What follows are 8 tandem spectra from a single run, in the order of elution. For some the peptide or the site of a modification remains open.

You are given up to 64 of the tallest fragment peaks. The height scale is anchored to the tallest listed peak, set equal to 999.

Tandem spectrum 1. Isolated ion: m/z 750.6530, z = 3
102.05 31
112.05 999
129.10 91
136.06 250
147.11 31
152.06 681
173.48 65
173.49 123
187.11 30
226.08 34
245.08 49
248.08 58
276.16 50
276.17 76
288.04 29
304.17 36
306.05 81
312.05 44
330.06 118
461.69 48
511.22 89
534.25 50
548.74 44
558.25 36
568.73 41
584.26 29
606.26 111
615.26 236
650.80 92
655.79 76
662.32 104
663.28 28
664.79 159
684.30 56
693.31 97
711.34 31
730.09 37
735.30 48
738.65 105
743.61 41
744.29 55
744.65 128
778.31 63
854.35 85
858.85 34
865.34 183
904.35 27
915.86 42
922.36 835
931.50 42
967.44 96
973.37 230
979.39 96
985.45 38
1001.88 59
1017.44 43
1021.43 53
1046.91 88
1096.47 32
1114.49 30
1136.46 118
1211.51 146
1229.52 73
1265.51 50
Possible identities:
  ESEDK[Carbamidomethyl]PEIEDVGSDEEEEK (prob. 50%)
  ESE[Carbamidomethyl]DKPEIEDVGSDEEEEK (prob. 5%)
  ESED[Carbamidomethyl]KPEIEDVGSDEEEEK (prob. 5%)
  ESEDKPE[Carbamidomethyl]IEDVGSDEEEEK (prob. 5%)
  something unlisted (prob. 35%)
The site of the modification is ambiguous.
Fragment annotation (top candidate): a1 at 102.05, y1-H2O at 129.10, y1 at 147.11, int. ED at 245.08, y2 at 276.16, y8²⁺ at 461.69, y9²⁺ at 511.22, b9-H2O²⁺ at 548.74, y10²⁺ at 568.73, int. PEIED at 584.26, b10-H2O²⁺ at 606.26, b10²⁺ at 615.26, b11-H2O²⁺ at 655.79, y5 at 663.28, b11²⁺ at 664.79, b12-H2O²⁺ at 684.30, b12²⁺ at 693.31, p-H2O³⁺ at 744.65, y6 at 778.31, b7-H2O at 854.35, b15²⁺ at 858.85, y7 at 865.34, y8-H2O at 904.35, y8 at 922.36, b8-H2O at 967.44, b17-NH3²⁺ at 979.39, b8 at 985.45, y17²⁺ at 1017.44, y9 at 1021.43, b9-H2O at 1096.47, b9 at 1114.49, y10 at 1136.46, b10-H2O at 1211.51, b10 at 1229.52, y11 at 1265.51

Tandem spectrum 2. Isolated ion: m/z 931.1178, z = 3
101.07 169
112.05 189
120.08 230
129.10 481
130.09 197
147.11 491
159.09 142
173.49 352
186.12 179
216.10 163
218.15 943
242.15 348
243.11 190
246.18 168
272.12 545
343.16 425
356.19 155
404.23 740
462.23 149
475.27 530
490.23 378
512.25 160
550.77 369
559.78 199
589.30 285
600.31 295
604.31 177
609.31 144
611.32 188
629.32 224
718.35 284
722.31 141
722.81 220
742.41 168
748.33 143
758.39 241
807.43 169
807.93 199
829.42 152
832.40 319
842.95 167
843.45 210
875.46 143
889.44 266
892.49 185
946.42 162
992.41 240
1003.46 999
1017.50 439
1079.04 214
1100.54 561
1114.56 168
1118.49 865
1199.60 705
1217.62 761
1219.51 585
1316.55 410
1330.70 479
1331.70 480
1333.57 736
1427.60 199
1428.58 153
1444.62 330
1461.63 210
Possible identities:
  GDVAFVK[Carbamidomethyl]DQTVIQNTDGNNNEAWAK (prob. 65%)
  GDVAFVKD[Carbamidomethyl]QTVIQNTDGNNNEAWAK (prob. 10%)
  something unlisted (prob. 25%)
The site of the modification is ambiguous.
Fragment annotation (top candidate): Q immonium at 101.07, F immonium at 120.08, y1-H2O at 129.10, y1-NH3 at 130.09, y1 at 147.11, W immonium at 159.09, int. NT at 216.10, y2 at 218.15, int. IQ at 242.15, int. QN at 243.11, b3 at 272.12, b4 at 343.16, int. IQN at 356.19, y3 at 404.23, a5 at 462.23, y4 at 475.27, b5 at 490.23, b10-H2O²⁺ at 550.77, b10²⁺ at 559.78, b6 at 589.30, b11-H2O²⁺ at 600.31, y5 at 604.31, b11²⁺ at 609.31, y6 at 718.35, y13-NH3²⁺ at 722.81, y7 at 832.40, b8 at 889.44, y9 at 1003.46, b9 at 1017.50, b10-H2O at 1100.54, y10 at 1118.49, b11-H2O at 1199.60, b11 at 1217.62, y12-NH3 at 1316.55, b12 at 1330.70, b12 iso1 at 1331.70, y12 at 1333.57, y13-NH3 at 1444.62, y13 at 1461.63

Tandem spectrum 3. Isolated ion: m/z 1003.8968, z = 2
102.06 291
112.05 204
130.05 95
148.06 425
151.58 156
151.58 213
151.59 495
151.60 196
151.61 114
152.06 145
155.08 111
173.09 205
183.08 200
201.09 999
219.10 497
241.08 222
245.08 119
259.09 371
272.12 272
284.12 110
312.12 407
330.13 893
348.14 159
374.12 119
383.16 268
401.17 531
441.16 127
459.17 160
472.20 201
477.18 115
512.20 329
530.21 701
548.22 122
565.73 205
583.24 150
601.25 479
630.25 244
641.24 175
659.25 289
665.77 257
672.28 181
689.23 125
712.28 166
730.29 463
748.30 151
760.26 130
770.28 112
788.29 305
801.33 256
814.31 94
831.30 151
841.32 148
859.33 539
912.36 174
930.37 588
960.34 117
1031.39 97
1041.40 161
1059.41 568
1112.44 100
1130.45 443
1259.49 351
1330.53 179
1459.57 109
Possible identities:
  VGEEDEEAAEAEAEAEEAE (prob. 98%)
Fragment annotation: E immonium at 102.06, y1-H2O at 130.05, y1 at 148.06, y2-H2O at 201.09, y2 at 219.10, int. EE-H2O at 241.08, int. ED at 245.08, int. EE at 259.09, int. EAA at 272.12, y3-H2O at 330.13, y3 at 348.14, int. EED at 374.12, int. EEAA at 401.17, y4-H2O at 459.17, y4 at 477.18, b5-H2O at 512.20, b5 at 530.21, y5 at 548.22, b6-H2O at 641.24, b6 at 659.25, y7-H2O at 730.29, y7 at 748.30, b7-H2O at 770.28, b7 at 788.29, b8-H2O at 841.32, b8 at 859.33, b9-H2O at 912.36, b9 at 930.37, b10-H2O at 1041.40, b10 at 1059.41, b11-H2O at 1112.44, b11 at 1130.45, b12 at 1259.49, b13 at 1330.53, b14 at 1459.57

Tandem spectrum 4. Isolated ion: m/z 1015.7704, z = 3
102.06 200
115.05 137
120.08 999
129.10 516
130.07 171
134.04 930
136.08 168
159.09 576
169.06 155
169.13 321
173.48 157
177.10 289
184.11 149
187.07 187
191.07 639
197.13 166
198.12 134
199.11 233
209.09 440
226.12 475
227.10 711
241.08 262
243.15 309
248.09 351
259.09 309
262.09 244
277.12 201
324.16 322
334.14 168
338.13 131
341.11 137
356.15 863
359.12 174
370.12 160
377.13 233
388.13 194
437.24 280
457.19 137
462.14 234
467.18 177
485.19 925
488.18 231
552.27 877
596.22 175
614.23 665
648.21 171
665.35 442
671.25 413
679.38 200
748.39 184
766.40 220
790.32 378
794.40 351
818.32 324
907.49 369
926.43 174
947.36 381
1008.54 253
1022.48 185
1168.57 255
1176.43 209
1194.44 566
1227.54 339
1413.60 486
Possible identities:
  NKPPEIDITC[Carbamidomethyl]WDADPVPEEEEGFEGGD (prob. 90%)
Fragment annotation: E immonium at 102.06, F immonium at 120.08, y1 at 134.04, W immonium at 159.09, y2 at 191.07, b2-NH3 at 226.12, b2 at 243.15, y3 at 248.09, int. PPE at 324.16, int. EGF at 334.14, int. PEE-H2O at 338.13, int. PEE at 356.15, y4-H2O at 359.12, int. EEE-H2O at 370.12, y4 at 377.13, int. EEE at 388.13, int. PPEI at 437.24, int. C[Carbamidomethyl]WD at 462.14, int. PEEE at 485.19, int. WDAD at 488.18, int. PPEID at 552.27, int. PEEEE at 614.23, int. PPEIDI at 665.35, int. PEEEEG at 671.25, b6 at 679.38, b7 at 794.40, b8 at 907.49, b16²⁺ at 926.43, b9 at 1008.54, b10 at 1168.57, y11-H2O at 1176.43, y11 at 1194.44

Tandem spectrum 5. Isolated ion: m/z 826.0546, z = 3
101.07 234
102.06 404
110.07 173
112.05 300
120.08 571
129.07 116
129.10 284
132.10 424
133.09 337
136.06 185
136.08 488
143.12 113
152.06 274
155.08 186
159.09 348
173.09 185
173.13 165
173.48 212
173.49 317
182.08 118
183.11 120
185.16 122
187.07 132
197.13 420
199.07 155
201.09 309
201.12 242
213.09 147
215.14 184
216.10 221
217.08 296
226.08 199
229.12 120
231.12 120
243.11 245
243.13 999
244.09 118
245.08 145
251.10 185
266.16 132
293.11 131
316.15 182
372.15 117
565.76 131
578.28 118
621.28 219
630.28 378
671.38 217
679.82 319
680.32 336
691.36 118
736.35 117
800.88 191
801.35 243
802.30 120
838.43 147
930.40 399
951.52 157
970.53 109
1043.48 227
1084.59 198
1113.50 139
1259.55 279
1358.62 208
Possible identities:
  KHSGFEDELSEVLENQSSQAEL (prob. 90%)
Fragment annotation: Q immonium at 101.07, E immonium at 102.06, H immonium at 110.07, F immonium at 120.08, y1 at 132.10, y2-H2O at 243.13, b2 at 266.16, int. SEV at 316.15, int. ENQ at 372.15, b10²⁺ at 565.76, b11-H2O²⁺ at 621.28, b11²⁺ at 630.28, b12²⁺ at 679.82, b12²⁺ iso1 at 680.32, b13²⁺ at 736.35, b14²⁺ at 800.88, b7 at 801.35, b8 at 930.40, b9 at 1043.48, b11 at 1259.55, b12 at 1358.62

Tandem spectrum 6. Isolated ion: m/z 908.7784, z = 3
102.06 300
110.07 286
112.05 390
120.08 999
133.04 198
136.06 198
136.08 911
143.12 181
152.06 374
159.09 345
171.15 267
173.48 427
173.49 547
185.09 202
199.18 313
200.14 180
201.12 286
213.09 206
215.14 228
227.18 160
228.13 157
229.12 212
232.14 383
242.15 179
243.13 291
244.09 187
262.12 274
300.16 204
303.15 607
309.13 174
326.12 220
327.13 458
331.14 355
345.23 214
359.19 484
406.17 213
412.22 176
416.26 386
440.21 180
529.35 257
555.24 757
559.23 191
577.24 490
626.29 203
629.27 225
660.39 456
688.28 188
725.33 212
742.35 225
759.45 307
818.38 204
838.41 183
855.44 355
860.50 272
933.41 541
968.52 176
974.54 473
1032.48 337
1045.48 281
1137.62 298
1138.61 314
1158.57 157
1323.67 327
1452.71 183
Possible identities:
  LIADAWNAIPDNLDAVVDLQGGGHSY (prob. 90%)
Fragment annotation: H immonium at 110.07, Y immonium at 136.08, W immonium at 159.09, a2 at 199.18, b2 at 227.18, int. IAD at 300.16, int. GGGH at 309.13, int. PDN at 327.13, y3 at 406.17, int. IPDN at 440.21, int. PDNLD at 555.24, y6-H2O at 559.23, y6 at 577.24, y7-NH3 at 688.28, y8 at 818.38, b8-NH3 at 838.41, b8 at 855.44, y9 at 933.41, b9 at 968.52, y10 at 1032.48

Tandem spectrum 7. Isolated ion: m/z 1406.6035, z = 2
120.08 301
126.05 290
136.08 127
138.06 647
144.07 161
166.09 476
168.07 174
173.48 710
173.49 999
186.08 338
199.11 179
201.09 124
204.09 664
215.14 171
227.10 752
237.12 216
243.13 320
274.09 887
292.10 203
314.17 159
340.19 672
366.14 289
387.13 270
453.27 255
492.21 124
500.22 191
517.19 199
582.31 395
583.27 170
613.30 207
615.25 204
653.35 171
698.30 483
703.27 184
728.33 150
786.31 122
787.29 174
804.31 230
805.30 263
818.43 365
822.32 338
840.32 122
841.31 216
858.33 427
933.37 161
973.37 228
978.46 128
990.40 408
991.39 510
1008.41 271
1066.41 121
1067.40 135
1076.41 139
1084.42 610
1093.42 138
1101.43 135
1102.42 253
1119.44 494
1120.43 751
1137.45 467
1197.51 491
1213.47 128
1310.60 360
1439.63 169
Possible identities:
  GFTDADNTWEPEENLDC[Carbamidomethyl]PELIEAF (prob. 90%)
Fragment annotation: F immonium at 120.08, y1 at 166.09, y2 at 237.12, int. IEA at 314.17, int. PEL at 340.19, int. C[Carbamidomethyl]PE at 387.13, int. PELI at 453.27, b5 at 492.21, int. C[Carbamidomethyl]PEL at 500.22, int. PELIE at 582.31, int. PEENL at 583.27, int. PELIEA at 653.35, int. PEENLD at 698.30, b7-H2O at 703.27, b8-H2O at 804.31, b8-NH3 at 805.30, y7 at 818.43, b8 at 822.32, y8 at 978.46, b9-H2O at 990.40, b9-NH3 at 991.39, b9 at 1008.41, b10-H2O at 1119.44, b10-NH3 at 1120.43, b10 at 1137.45

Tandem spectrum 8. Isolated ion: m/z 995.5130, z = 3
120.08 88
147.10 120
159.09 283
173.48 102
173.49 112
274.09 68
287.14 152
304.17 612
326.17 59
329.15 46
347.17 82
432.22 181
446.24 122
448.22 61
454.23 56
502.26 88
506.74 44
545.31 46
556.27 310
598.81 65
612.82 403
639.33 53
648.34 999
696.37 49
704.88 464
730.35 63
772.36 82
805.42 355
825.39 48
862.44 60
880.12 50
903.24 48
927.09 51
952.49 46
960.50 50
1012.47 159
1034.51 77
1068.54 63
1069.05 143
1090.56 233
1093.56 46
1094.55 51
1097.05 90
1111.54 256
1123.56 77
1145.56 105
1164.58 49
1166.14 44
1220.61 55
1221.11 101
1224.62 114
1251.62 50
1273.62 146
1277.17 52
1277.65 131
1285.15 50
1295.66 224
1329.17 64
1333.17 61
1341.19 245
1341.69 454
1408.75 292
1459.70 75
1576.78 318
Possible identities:
  SVHPYEVAEVIALPVEQGNFPYLQWV (prob. 90%)
Fragment annotation: F immonium at 120.08, W immonium at 159.09, y2 at 304.17, int. PVE at 326.17, y3 at 432.22, int. PVEQ at 454.23, int. PYLQ at 502.26, b9²⁺ at 506.74, y4 at 545.31, b10²⁺ at 556.27, b11²⁺ at 612.82, b12-H2O²⁺ at 639.33, b12²⁺ at 648.34, b13²⁺ at 704.88, y6 at 805.42, y7 at 952.49, b9 at 1012.47, b20²⁺ at 1090.56, b10 at 1111.54, y9 at 1123.56, b22²⁺ at 1220.61, b22²⁺ iso1 at 1221.11, b11 at 1224.62, y10 at 1251.62, b23²⁺ at 1277.17, b12-H2O at 1277.65, b12 at 1295.66, b24²⁺ at 1341.19, b24²⁺ iso1 at 1341.69, b13 at 1408.75, y13 at 1576.78

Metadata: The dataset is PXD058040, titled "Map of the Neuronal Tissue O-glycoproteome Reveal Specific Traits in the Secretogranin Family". This sample is of Homo sapiens origin. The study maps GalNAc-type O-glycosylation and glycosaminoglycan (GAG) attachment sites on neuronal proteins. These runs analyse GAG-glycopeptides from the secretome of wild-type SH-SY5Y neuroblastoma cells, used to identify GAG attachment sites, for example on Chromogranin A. Conditions of this sample: strain: SH-SY5Y; material: conditioned culture medium (secretome); genotype: wild type; medium: serum-free RPMI. Digestion: trypsin. Setup: Orbitrap Fusion, HCD.